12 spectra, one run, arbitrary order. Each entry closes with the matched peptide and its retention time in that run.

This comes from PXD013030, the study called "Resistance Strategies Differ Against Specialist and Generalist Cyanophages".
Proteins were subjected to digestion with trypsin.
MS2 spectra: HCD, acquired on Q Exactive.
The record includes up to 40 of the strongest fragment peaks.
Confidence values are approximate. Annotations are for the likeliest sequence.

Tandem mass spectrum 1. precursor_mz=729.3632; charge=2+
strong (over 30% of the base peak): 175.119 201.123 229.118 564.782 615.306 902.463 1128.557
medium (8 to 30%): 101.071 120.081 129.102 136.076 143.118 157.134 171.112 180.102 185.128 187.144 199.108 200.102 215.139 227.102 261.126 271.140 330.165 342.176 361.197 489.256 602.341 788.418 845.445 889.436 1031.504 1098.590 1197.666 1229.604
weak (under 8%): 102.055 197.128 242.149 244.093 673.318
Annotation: 175.119 (y1 +R) | 361.197 (y2 +W) | 489.256 (y3 +Q) | 602.341 (y4 +L) | 788.418 (y5 +W) | 845.445 (y6 +G) | 902.463 (y7 +G) | 1031.504 (y8 +E) | 1128.557 (y9 +P) | 564.782 (y9²⁺) | 1229.604 (y10 +T) | 615.306 (y10²⁺) | 229.118 (b2 +DI) | 330.165 (b3 +T) | 201.123 (a2) | 171.112 (TP-CO internal) | 187.144 (IT-CO internal) | 197.128 (IT-H2O internal) | 199.108 (TP internal) | 215.139 (IT internal) | 227.102 (PE internal) | 242.149 (LQ internal) | 244.093 (EGG internal) | 101.071 (imm(Q)) | 102.055 (imm(E))
Matches: {"DITPEGGWLQWR": 0.99}
RT: 192.2 min

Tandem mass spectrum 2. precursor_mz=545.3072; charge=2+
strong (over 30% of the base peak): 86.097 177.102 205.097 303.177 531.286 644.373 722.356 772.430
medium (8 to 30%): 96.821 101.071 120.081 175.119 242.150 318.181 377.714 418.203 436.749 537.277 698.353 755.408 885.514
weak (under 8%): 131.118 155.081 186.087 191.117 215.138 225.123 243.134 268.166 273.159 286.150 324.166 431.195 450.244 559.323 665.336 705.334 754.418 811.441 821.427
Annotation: 175.119 (y1 +R) | 303.177 (y2 +Q) | 418.203 (y3 +D) | 531.286 (y4 +L) | 644.373 (y5 +L) | 772.430 (y6 +Q) | 885.514 (y7 +L) | 205.097 (b2 +GF) | 318.181 (b3 +L) | 559.323 (b5 +QL) | 286.150 (y2-NH3) | 754.418 (y6-H2O) | 755.408 (y6-NH3) | 377.714 (y6-H2O²⁺) | 177.102 (a2) | 242.150 (LQ internal) | 86.097 (imm(L/I)) | 101.071 (imm(Q)) | 120.081 (imm(F))
Matches: {"GFLQLLDQR": 0.99}
RT: 188.5 min

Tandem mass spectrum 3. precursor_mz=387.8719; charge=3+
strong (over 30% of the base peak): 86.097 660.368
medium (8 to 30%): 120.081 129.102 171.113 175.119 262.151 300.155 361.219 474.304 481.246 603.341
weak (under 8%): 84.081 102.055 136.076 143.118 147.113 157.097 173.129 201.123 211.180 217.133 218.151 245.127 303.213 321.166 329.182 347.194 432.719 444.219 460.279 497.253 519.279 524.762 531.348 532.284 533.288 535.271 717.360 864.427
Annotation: 175.119 (y1 +R) | 303.213 (y2 +K) | 532.284 (y4 +ND) | 717.360 (y6 +NA) | 864.427 (y7 +F) | 432.719 (y7²⁺) | 481.246 (y8²⁺ +P) | 321.166 (y8³⁺) | 524.762 (y9²⁺ +S) | 201.123 (b2 +IS) | 173.129 (a2) | 217.133 (PF-CO internal) | 245.127 (PF internal) | 84.081 (imm(K-NH3)) | 86.097 (imm(L/I)) | 120.081 (imm(F))
Matches: {"ISPFNANDKR": 0.99}
RT: 61.5 min

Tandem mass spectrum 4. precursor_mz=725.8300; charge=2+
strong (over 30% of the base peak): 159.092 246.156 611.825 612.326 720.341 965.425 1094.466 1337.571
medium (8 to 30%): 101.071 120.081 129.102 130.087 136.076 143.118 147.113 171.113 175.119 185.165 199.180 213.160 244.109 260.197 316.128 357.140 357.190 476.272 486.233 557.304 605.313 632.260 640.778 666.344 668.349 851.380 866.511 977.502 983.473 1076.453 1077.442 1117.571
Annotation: 147.113 (y1 +K) | 260.197 (y2 +L) | 476.272 (y4 +TD) | 605.313 (y5 +E) | 720.341 (y6 +D) | 851.380 (y7 +M) | 965.425 (y8 +N) | 1094.466 (y9 +E) | 640.778 (y10²⁺ +W) | 1337.571 (y11 +G) | 171.113 (b2 +IG) | 357.190 (b3 +W) | 486.233 (b4 +E) | 129.102 (y1-H2O) | 130.087 (y1-NH3) | 1077.442 (y9-NH3) | 632.260 (y10-NH3²⁺) | 143.118 (a2) | 244.109 (GW internal) | 316.128 (WE internal) | 159.092 (imm(W))
Matches: {"IGWENMDETDLK": 0.99}
RT: 145.5 min

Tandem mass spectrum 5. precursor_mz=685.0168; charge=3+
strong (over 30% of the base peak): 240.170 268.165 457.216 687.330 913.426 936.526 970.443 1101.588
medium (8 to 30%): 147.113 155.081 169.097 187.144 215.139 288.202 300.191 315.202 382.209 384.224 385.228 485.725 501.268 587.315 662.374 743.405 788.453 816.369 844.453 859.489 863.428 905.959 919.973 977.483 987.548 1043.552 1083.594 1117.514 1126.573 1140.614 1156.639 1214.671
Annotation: 147.113 (y1 +K) | 315.202 (y3 +PA) | 501.268 (y5 +GE) | 687.330 (y7 +GE) | 816.369 (y8 +E) | 913.426 (y9 +P) | 457.216 (y9²⁺) | 970.443 (y10 +G) | 485.725 (y10²⁺) | 1117.514 (y11 +F) | 863.428 (y17²⁺) | 919.973 (y18²⁺ +L) | 977.483 (y19²⁺ +D) | 936.526 (b9) | 1083.594 (b10 +F) | 1140.614 (b11 +G) | 300.191 (a3) | 155.081 (PG internal) | 169.097 (PA internal)
Matches: {"VDLQRPGVAFGPEGEGEPAK": 0.99}
Likely interfering peptide: TILAQTGVSPDIR [z=2] - 215.139 (b2) | 288.202 (y2) | 587.315 (y5) | 743.405 (y7) | 844.453 (y8) | 1043.552 (y10)
RT: 124.4 min

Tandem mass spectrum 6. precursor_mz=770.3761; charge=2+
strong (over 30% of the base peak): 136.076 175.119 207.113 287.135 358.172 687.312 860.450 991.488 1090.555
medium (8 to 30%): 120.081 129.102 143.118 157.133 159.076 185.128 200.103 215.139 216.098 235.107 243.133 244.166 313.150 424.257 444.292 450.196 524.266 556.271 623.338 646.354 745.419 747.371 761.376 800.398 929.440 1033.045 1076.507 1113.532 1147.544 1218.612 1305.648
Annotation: 175.119 (y1 +R) | 444.292 (y4 +GVL) | 646.354 (y6 +SD) | 745.419 (y7 +V) | 860.450 (y8 +D) | 991.488 (y9 +M) | 1090.555 (y10 +V) | 1218.612 (y12 +GA) | 1305.648 (y13 +S) | 235.107 (b2 +AY) | 450.196 (b5 +SGA) | 207.113 (a2) | 761.376 (precursor-H2O²⁺) | 216.098 (SGA internal) | 136.076 (imm(Y))
Matches: {"AYSGAVMDVSDGVLR": 0.99}
RT: 148.3 min

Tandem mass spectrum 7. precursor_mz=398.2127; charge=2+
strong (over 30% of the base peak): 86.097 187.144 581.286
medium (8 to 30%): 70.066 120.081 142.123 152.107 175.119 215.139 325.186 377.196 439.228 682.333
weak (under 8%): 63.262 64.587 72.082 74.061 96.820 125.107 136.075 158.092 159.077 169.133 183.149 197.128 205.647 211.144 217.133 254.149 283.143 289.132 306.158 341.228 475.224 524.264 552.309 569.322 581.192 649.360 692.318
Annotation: 175.119 (y1 +R) | 306.158 (y2 +M) | 377.196 (y3 +A) | 524.264 (y4 +F) | 581.286 (y5 +G) | 682.333 (y6 +T) | 215.139 (b2 +LT) | 158.092 (y1-NH3) | 289.132 (y2-NH3) | 197.128 (b2-H2O) | 254.149 (b3-H2O) | 187.144 (a2) | 159.077 (TG internal) | 74.061 (imm(T)) | 86.097 (imm(L/I)) | 120.081 (imm(F))
Matches: {"LTGFAMR": 0.99}
RT: 95.4 min

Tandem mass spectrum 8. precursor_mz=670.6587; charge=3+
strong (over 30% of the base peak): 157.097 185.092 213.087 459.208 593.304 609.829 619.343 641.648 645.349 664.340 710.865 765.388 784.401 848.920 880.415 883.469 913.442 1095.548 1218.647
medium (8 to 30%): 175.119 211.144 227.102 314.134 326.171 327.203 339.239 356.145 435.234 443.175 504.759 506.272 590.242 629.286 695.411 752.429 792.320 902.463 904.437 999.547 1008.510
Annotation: 175.119 (y1 +R) | 435.234 (y3 +PY) | 506.272 (y4 +A) | 593.304 (y5 +S) | 664.340 (y6 +A) | 765.388 (y7 +T) | 880.415 (y8 +D) | 1008.510 (y9 +K) | 504.759 (y9²⁺) | 1218.647 (y11 +PL) | 609.829 (y11²⁺) | 645.349 (y12²⁺ +A) | 710.865 (y13²⁺ +M) | 784.401 (y14²⁺ +F) | 848.920 (y15²⁺ +E) | 913.442 (y16²⁺ +E) | 641.648 (y17³⁺ +P) | 185.092 (b2 +SP) | 314.134 (b3 +E) | 443.175 (b4 +E) | 590.242 (b5 +F) | 792.320 (b7 +MA) | 904.437 (y16-H2O²⁺) | 157.097 (a2) | 211.144 (PL internal) | 227.102 (PE internal) | 339.239 (PLK internal) | 356.145 (PEE internal)
Matches: {"SPEEFMAPLKDTASAPYR": 0.99}
RT: 149.2 min

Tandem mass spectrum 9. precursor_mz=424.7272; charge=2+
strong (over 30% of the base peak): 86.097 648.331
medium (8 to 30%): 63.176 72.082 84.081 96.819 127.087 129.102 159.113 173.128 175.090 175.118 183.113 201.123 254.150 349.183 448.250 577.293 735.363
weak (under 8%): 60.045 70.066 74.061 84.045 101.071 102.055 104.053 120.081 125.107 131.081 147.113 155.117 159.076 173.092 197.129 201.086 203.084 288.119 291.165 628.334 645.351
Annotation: 175.118 (y1 +R) | 349.183 (y3 +SS) | 448.250 (y4 +V) | 577.293 (y5 +E) | 648.331 (y6 +A) | 735.363 (y7 +S) | 201.123 (b2 +LS) | 183.113 (b2-H2O) | 254.150 (b3-H2O) | 173.128 (a2) | 131.081 (SA-CO internal) | 159.076 (SA internal) | 173.092 (AE-CO internal) | 201.086 (AE internal) | 288.119 (SAE internal) | 60.045 (imm(S)) | 72.082 (imm(V)) | 84.045 (imm(E-H2O)) | 86.097 (imm(L/I)) | 102.055 (imm(E))
Matches: {"LSAEVSSR": 0.99}
RT: 48.8 min

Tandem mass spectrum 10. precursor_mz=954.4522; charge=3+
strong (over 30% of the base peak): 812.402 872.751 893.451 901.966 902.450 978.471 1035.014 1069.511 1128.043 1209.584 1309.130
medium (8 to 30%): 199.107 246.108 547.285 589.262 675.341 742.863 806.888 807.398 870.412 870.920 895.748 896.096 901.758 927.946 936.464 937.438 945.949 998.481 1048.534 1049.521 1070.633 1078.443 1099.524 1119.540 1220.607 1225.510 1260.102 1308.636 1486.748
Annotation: 547.285 (y5) | 675.341 (y6 +Q) | 812.402 (y7 +H) | 998.481 (y8 +W) | 1069.511 (y9 +A) | 742.863 (y13²⁺) | 806.888 (y15²⁺ +GA) | 870.920 (y16²⁺ +Q) | 927.946 (y17²⁺ +N) | 978.471 (y18²⁺ +T) | 1035.014 (y19²⁺ +L) | 1099.524 (y20²⁺ +E) | 1128.043 (y21²⁺ +G) | 1209.584 (y22²⁺ +Y) | 1260.102 (y23²⁺ +T) | 1308.636 (y24²⁺ +P) | 872.751 (y24³⁺) | 901.758 (y25³⁺ +S) | 246.108 (b3 +SAS) | 1119.540 (y21-NH3²⁺) | 589.262 (b6-H2O) | 199.107 (PT internal) | 1309.130 (y24²⁺ 13C)
Matches: {"SASPTYGELTNQGASTNIAWHQASVDR": 0.99}
RT: 143.1 min

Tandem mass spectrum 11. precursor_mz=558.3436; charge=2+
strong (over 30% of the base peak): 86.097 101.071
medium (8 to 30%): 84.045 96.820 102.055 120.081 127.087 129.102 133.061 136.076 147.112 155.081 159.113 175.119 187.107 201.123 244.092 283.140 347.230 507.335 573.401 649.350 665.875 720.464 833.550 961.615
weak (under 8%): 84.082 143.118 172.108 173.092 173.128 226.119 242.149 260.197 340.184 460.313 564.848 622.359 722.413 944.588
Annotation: 147.112 (y1 +K) | 260.197 (y2 +L) | 347.230 (y3 +S) | 460.313 (y4 +L) | 573.401 (y5 +L) | 720.464 (y6 +F) | 833.550 (y7 +L) | 961.615 (y8 +Q) | 155.081 (b2 +GP) | 283.140 (b3 +Q) | 129.102 (y1-H2O) | 944.588 (y8-NH3) | 127.087 (a2) | 173.128 (LS-CO internal) | 201.123 (LS internal) | 226.119 (PQ internal) | 242.149 (QL internal) | 84.045 (imm(Q-NH3)) | 84.082 (imm(K-NH3)) | 86.097 (imm(L/I)) | 101.071 (imm(Q)) | 120.081 (imm(F))
Matches: {"GPQLFLLSLK": 0.99}
RT: 202.7 min

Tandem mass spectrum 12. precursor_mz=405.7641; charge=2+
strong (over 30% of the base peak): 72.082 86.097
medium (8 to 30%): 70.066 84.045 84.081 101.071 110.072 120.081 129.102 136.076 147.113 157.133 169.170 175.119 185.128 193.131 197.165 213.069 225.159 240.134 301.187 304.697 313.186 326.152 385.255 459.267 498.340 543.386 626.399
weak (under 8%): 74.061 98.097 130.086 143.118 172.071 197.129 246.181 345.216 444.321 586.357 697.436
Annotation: 175.119 (y1 +R) | 385.255 (y3 +PL) | 498.340 (y4 +I) | 626.399 (y5 +Q) | 697.436 (y6 +A) | 185.128 (b2 +LA) | 313.186 (b3 +Q) | 157.133 (a2) | 70.066 (imm(P)) | 84.045 (imm(Q-NH3)) | 86.097 (imm(L/I)) | 101.071 (imm(Q))
Matches: {"LAQIPLR": 0.99}
RT: 96.4 min